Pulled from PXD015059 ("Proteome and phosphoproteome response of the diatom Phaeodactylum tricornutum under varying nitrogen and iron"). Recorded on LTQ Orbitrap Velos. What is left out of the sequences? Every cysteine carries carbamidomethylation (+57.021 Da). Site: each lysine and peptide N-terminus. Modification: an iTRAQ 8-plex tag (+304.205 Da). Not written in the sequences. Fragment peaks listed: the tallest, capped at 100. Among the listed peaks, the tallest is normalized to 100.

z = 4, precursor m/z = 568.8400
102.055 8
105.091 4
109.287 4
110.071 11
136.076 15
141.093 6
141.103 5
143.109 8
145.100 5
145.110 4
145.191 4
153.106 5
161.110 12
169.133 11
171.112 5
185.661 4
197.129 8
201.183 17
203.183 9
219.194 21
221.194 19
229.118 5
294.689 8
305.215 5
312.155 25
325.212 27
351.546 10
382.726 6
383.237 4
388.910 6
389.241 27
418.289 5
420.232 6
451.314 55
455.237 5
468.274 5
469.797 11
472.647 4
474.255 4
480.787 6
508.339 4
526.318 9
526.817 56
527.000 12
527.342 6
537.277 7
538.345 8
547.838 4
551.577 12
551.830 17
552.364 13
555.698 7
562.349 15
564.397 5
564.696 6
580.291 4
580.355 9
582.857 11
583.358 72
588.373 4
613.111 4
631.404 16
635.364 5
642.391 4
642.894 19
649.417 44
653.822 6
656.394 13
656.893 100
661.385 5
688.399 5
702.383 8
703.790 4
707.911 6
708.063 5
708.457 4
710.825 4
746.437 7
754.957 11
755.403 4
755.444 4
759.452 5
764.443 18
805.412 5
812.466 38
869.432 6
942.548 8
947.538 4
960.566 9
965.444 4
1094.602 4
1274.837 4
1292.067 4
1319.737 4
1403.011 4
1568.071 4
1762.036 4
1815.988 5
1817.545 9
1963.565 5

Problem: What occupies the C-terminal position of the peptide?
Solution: Lysine, written K.

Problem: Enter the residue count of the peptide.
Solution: Number of residues: 13.

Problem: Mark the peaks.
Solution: 451.314 [y1 +K], 552.364 [y2 +T], 649.417 [y3 +P], 325.212 [y3 2+], 764.443 [y4 +D], 382.726 [y4 2+], 960.566 [y6 +PV], 480.787 [y6 2+], 469.797 [b4 2+], 526.817 [b5 2+ +N], 583.358 [b6 2+ +L], 656.893 [b7 2+ +F], 754.957 [b9 2+ +PV], 812.466 [b10 2+ +D], 631.404 [y3-H2O], 746.437 [y4-H2O], 942.548 [y6-H2O], 169.133 [int PV-CO], 197.129 [int PV], 312.155 [int PVD], 661.385 [int GGKN], 305.215 [tag ion]

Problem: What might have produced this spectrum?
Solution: {"SGGKNLFPVDPTK": "high"}

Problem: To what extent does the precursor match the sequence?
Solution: Referenced to the computed m/z of 568.8412, the error is -2.0 ppm.

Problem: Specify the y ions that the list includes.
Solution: y1, y2, y3, y4 and y6.

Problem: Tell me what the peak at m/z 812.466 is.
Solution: At m/z 812.466: b10 2+, corresponding to the first 10 residues (SGGKNLFPVD), charge 2+.

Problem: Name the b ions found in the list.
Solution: b4, b5, b6, b7, b9 and b10.